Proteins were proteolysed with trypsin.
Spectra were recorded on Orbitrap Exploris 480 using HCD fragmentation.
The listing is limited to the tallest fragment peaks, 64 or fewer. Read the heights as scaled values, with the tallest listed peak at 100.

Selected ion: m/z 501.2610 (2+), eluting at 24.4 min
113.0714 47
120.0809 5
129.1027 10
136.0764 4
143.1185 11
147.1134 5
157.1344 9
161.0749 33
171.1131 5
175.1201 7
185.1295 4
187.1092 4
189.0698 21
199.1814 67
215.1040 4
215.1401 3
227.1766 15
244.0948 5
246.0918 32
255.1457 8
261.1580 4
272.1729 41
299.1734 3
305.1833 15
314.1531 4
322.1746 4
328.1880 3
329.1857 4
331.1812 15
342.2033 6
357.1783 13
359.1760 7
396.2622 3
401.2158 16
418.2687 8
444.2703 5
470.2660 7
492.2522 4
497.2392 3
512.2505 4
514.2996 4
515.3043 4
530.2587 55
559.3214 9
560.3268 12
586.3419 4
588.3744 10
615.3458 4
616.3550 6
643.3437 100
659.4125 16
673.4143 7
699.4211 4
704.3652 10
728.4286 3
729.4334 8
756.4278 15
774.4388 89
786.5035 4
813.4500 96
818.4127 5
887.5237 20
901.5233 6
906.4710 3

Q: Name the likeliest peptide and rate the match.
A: GMGLLEEPR - almost certain

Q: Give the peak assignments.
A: 175.1201 is y1 +R | 272.1729 is y2 +P | 401.2158 is y3 +E | 530.2587 is y4 +E | 643.3437 is y5 +L | 322.1746 is y5^2+ | 756.4278 is y6 +L | 813.4500 is y7 +G | 189.0698 is b2 +GM | 246.0918 is b3 +G | 359.1760 is b4 +L | 255.1457 is y2-NH3 | 512.2505 is y4-H2O | 161.0749 is a2 | 331.1812 is a4 | 492.2522 is precursor-H2O^2+ | 143.1185 is GL-CO internal | 171.1131 is GL internal
Likely also present: IIDAGLISAK, 2+, precursor 500.81. Ions: 147.1134 is y1 | 227.1766 is b2 | 305.1833 is y3 | 342.2033 is b3 | 418.2687 is y4 | 470.2660 is b5 | 588.3744 is y6 | 659.4125 is y7 | 774.4388 is y8 | 887.5237 is y9